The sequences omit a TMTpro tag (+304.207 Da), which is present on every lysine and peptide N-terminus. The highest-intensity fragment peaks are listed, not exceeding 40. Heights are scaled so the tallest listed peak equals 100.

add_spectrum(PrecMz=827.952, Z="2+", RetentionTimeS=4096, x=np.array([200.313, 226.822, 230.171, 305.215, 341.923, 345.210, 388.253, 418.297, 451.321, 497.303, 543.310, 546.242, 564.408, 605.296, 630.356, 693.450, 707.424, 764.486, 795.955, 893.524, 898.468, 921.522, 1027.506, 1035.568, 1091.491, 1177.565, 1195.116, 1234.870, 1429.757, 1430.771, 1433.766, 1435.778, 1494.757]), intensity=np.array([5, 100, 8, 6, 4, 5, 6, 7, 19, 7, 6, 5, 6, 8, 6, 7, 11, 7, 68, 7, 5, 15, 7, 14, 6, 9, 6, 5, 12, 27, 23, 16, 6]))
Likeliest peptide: M[Oxidation]YFEAELK
Confidence: very likely
Modified residues: oxidation on M1; Molecular formula: C64[13C]14H121N11[15N]4O21S; Source protein: Putative methylmalonyl-CoA decarboxylase, gamma-subunit (Bd3862, Q6MGR2); Precursor neutral mass: 1653.889 Da; Order not shown by the fragments: M1-F3
Ions assigned: 305.22 [tag ion]; 451.32 [y1]; 564.41 [y2]; 693.45 [y3]; 764.49 [y4]; 795.96 [p-CH4SO^2+]; 893.52 [y5]; 898.47 [b5-CH4SO]; 1027.51 [b6-CH4SO]; 1091.49 [b6]

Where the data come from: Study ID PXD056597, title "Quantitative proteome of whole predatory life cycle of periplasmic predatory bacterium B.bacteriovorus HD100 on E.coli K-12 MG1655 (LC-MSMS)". Organism of origin: Bdellovibrio bacteriovorus HD100. Sample conditions: strain: HD100 and K-12 MG1655; material: cell pellet; genotype: wild type; medium: Ca/HEPES buffer. The proteins were cleaved with trypsin. Analysis was carried out on Orbitrap Fusion Lumos.